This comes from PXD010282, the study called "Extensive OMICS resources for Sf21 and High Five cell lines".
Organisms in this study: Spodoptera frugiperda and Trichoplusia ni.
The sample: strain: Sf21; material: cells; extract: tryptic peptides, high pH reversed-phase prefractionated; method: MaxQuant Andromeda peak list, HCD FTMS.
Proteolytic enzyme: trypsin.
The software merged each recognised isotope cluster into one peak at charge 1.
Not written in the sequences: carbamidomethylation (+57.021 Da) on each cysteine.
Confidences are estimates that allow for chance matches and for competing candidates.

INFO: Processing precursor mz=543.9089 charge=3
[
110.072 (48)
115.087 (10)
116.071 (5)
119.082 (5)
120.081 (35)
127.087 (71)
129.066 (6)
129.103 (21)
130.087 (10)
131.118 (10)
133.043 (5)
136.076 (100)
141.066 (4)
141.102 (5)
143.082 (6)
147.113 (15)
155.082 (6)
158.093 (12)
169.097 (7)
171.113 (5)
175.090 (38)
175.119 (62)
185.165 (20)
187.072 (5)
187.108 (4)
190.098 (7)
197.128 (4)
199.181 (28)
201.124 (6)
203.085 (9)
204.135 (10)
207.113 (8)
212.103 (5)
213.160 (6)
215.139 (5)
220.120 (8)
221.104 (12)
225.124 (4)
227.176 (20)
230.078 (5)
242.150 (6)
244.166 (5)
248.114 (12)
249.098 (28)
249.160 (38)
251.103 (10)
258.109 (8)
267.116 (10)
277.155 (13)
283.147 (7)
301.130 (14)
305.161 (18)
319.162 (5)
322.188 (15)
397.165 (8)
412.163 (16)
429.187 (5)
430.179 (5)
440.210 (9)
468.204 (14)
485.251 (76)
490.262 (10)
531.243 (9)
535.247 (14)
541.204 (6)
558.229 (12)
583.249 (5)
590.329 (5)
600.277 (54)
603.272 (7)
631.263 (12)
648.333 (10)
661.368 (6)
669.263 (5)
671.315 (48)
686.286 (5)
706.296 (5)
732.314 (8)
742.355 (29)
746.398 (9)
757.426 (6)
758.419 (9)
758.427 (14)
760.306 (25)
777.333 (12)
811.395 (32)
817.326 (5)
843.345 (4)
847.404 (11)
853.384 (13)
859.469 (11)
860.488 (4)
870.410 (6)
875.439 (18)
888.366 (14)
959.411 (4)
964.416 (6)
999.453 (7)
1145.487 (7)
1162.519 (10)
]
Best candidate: AMQHYEQAADYFR, 0.99
Modified residues: none; Chemical formula: C72H100N20O22S; Calculated mass: 1628.7042 Da; Explained intensity: 51%; Measured neutral mass: 1628.705 Da
Fragment ions:
m/z 110.072: imm. H
m/z 115.087: internal AA-28
m/z 120.081: imm. F
m/z 136.076: imm. Y
m/z 143.082: internal AA
m/z 158.093: y1-17
m/z 175.090: a2
m/z 175.119: y1
m/z 187.072: internal AD
m/z 203.085: b2
m/z 258.109: internal EQ
m/z 301.130: internal HY
m/z 305.161: y2-17
m/z 322.188: y2
m/z 397.165: internal MQH
m/z 429.187: internal QHY
m/z 440.210: a4
m/z 468.204: b4
m/z 485.251: y3
m/z 558.229: internal QHYE
m/z 583.249: y4-17
m/z 600.277: y4
m/z 603.272: a5
m/z 631.263: b5
m/z 671.315: y5
m/z 732.314: a6
m/z 742.355: y6
m/z 760.306: b6
m/z 853.384: y7-17
m/z 870.410: y7
m/z 888.366: b7
m/z 959.411: b8
m/z 999.453: y8
m/z 1162.519: y9